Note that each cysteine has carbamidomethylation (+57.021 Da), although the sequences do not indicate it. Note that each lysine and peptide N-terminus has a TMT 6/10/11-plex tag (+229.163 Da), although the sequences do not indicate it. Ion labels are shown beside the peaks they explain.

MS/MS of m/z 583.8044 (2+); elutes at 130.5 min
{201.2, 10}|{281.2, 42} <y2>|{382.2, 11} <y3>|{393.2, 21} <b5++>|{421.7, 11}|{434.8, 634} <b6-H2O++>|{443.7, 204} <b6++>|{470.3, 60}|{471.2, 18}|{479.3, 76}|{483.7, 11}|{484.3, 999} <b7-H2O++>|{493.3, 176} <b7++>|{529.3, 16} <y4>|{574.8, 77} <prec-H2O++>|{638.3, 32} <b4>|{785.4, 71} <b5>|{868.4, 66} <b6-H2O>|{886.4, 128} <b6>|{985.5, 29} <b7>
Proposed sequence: HGDVFTVY 98%
PTMs: only the fixed ones
Formula: C52[13C]4H80N11[15N]O15
Calculated mass: 1165.5971 Da
Precursor error: -2.4 ppm
Cleavages seen: 4 of 7
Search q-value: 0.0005
Protein's organism: Rattus norvegicus
Measured neutral mass: 1165.594 Da
Peptide ends: one end was not made by the enzyme

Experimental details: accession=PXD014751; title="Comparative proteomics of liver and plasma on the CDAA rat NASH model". Species: Rattus norvegicus. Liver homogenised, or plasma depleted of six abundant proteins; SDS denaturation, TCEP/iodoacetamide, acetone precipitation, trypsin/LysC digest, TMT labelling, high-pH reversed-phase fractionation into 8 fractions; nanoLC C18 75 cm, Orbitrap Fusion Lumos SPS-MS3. Experimental condition: strain: Han Wistar (RjHan:WI); time: 12 weeks on diet; diet: CDAA and CSAA animals mixed in one TMT plex. Digested with trypsin. The fragmentation method was CID, and the measurements were made on Orbitrap Fusion Lumos. Fragment masses are of low resolution, good to about 0.5 m/z.